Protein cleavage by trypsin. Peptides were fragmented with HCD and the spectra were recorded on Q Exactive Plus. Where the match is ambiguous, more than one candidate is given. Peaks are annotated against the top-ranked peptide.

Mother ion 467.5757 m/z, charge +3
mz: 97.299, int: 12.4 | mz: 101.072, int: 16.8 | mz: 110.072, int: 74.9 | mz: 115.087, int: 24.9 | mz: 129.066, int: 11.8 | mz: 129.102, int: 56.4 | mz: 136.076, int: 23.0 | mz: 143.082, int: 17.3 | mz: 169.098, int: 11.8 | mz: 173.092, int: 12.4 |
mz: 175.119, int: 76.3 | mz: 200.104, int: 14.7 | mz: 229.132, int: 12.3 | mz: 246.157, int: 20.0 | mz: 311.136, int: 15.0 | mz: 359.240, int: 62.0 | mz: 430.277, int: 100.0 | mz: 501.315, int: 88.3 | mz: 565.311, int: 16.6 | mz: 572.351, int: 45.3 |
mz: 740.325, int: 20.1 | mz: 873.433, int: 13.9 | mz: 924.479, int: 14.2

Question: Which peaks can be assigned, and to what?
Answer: 101.072 (imm Q), 115.087 (int AA-CO), 143.082 (int AA), 173.092 (a2), 175.119 (y1), 200.104 (int AQ), 229.132 (y2-NH3), 246.157 (y2), 311.136 (b3-H2O), 359.240 (y3), 430.277 (y4), 501.315 (y5), 572.351 (y6), 740.325 (b7-H2O)

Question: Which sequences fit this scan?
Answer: EAQAKDDAAAALAR
Match confidence: 99%
Next best: -

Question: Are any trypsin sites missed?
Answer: 1, located after K5.

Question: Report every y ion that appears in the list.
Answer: y1, y2, y3, y4, y5 and y6.